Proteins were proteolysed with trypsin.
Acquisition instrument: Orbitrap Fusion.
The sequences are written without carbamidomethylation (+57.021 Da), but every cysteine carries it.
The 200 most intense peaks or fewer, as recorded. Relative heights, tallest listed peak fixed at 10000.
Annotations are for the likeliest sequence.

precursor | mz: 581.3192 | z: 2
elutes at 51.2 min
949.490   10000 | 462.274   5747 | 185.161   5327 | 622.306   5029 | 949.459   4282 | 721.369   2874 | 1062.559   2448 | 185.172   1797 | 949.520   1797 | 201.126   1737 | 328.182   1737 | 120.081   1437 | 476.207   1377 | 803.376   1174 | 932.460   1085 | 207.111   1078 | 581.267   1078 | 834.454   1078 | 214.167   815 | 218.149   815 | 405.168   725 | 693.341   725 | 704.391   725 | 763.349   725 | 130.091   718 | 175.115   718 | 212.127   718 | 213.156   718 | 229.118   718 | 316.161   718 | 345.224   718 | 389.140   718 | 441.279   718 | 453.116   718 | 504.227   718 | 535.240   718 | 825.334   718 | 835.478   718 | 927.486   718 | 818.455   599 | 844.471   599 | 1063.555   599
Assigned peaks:
120.08  Imm-F
185.16  a(2)
201.13  y(2)-17
213.16  b(2)
218.15  y(2)
229.12  ID internal
328.18  b(3)
441.28  b(4)
462.27  y(4)
504.23  VCPF internal
622.31  y(5)
721.37  y(6)
834.45  y(7)
932.46  y(8)-17
949.49  y(8)
1062.56  y(9)
1063.56  y(9) M+1
Suggested sequence: VIDLVCPFAK (near certain)
Mods: only the fixed ones
Elemental formula: C54H88N12O14S
Error: -2.2 ppm
Bonds covered: 7 of 9